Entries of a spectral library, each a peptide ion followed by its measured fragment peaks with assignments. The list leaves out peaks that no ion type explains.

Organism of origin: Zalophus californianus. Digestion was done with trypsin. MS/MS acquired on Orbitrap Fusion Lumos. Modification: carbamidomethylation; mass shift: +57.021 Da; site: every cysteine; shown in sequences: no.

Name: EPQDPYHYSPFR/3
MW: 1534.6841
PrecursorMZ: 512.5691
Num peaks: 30
101.071 11 imm. Q
110.072 31 imm. H
136.076 100 imm. Y
175.120 26 y1
185.093 7 internal-SP
209.093 46 b2-H2O
213.088 4 internal-DP
226.120 5 internal-PQ
244.094 7 internal-QD
273.136 8 internal-YH-CO
301.131 15 internal-YH
337.153 27 b3-H2O
341.149 4 internal-PQD
398.185 11 internal-PYH
402.216 6 y3-NH3
403.703 55 y6^2
419.243 21 y3
452.180 5 b4-H2O
485.233 14 y7^2
506.275 40 y4
524.756 4 y8-H2O^2
533.762 34 y8^2
591.277 8 y9^2
646.302 4 y10-H2O^2
646.793 21 y10-NH3^2
651.325 4 y5-H2O
669.338 81 y5
806.397 47 y6
969.462 14 y7
1066.513 10 y8
Probability: 0.99

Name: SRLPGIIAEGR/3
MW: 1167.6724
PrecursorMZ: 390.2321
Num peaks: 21
112.087 5 imm. R-NH3
157.134 7 internal-IA-CO
158.093 18 y1-NH3
173.092 9 internal-AE-CO
175.119 28 y1
185.129 7 internal-IA
201.087 6 internal-AE
215.114 14 y2-NH3
227.114 15 b2-NH3
232.141 51 y2
244.141 13 b2
256.152 3 b5^2
329.231 7 a3
357.226 16 b3
361.185 26 y3
432.222 100 y4
483.306 18 a5
511.301 89 b5
545.306 39 y5
596.391 84 a6
624.385 49 b6
Probability: 0.99

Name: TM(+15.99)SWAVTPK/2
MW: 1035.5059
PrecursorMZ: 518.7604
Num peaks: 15
129.102 38 y1-H2O
147.113 24 y1
185.092 16 b2-CH4SO
226.155 17 y2-H2O
244.166 100 y2
249.092 23 b2
272.128 8 b3-CH4SO
272.162 11 internal-AVT
336.123 12 b3
345.157 23 internal-SWA
345.215 40 y3
515.321 19 y5
701.402 22 y6
770.420 10 y7-H2O
788.435 51 y7
Probability: 0.99

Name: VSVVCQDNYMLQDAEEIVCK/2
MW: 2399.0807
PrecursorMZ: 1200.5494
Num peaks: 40
129.103 8 y1-H2O
133.043 18 imm. C(cam)
147.113 11 y1
159.113 9 a2
169.098 9 b2-H2O
187.108 29 b2
232.112 9 internal-VC-CO
244.093 7 internal-QD
259.094 8 internal-EE
260.108 39 internal-VC
268.167 99 b3-H2O
286.178 36 b3
289.098 27 internal-CQ
289.135 12 y2-H2O
307.145 100 y2
316.117 6 internal-DAE
330.132 9 internal-AEE
357.179 7 internal-LQD
357.252 14 a4
385.247 14 b4
388.167 10 internal-VCQ
393.142 11 internal-DNY
404.126 27 internal-CQD
406.214 59 y3
445.160 18 internal-DAEE
503.194 11 internal-VCQD
518.170 15 internal-CQDN
519.299 30 y4
648.343 26 y5
777.385 15 y6
848.423 29 y7
963.450 30 y8
1065.474 10 b9
1073.497 6 y9-H2O
1074.485 19 y9-NH3
1091.507 22 y9
1204.593 31 y10
1335.633 26 y11
1498.689 9 y12
1499.699 9 y12 iso1
Probability: 0.99

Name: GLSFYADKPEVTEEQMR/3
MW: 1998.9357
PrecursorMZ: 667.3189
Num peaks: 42
101.071 2 imm. Q
120.080 15 imm. F
136.075 19 imm. Y
143.118 46 a2
171.113 19 b2
175.119 9 y1
199.108 2 internal-PE-CO
201.123 4 internal-LS
207.113 32 internal-SF-CO
227.103 6 internal-PE
235.108 15 internal-SF
240.135 8 b3-H2O
244.129 14 internal-DK
258.145 10 b3
283.144 7 internal-FY-CO
306.159 3 y2
311.140 3 internal-FY
315.167 2 internal-ADK
326.172 4 internal-PEV
350.135 9 internal-YAD
380.159 3 internal-SFY-H2O
387.204 3 b4-H2O
398.172 5 internal-SFY
434.219 7 y3
559.760 7 y9^2
563.262 11 y4
623.811 7 y10^2
692.306 9 y5
716.841 7 y12^2
793.353 22 y6
798.377 10 y13^2
798.877 13 y13^2 iso1
892.422 13 y7
915.428 4 y15^2
915.930 6 y15^2 iso1
1021.463 9 y8
1100.508 4 y9-H2O
1101.489 4 y9-NH3
1118.519 100 y9
1246.613 4 y10
1361.644 4 y11
1432.668 3 y12
Probability: 0.99

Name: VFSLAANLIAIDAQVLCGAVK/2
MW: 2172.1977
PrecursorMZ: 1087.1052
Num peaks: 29
101.071 27 imm. Q
120.081 100 imm. F
129.102 96 y1-H2O
133.043 18 imm. C(cam)
147.113 25 y1
219.150 28 a2
228.135 19 internal-GAV
247.145 39 b2
254.151 18 internal-SLA-H2O
257.125 24 internal-AAN
272.162 23 internal-SLA
289.097 15 internal-CGA
299.173 32 internal-ANL
315.132 16 internal-DAQ
316.167 36 b3-H2O
330.183 17 internal-FSL-H2O
334.178 32 b3
348.192 15 internal-FSL
370.210 25 internal-LAAN
374.243 17 y4
414.201 23 internal-DAQV
534.272 37 y5
647.357 45 y6
746.426 19 y7
945.524 37 y9
1060.554 36 y10
1173.634 26 y11
1244.662 51 y12
1357.772 21 y13
Probability: 0.99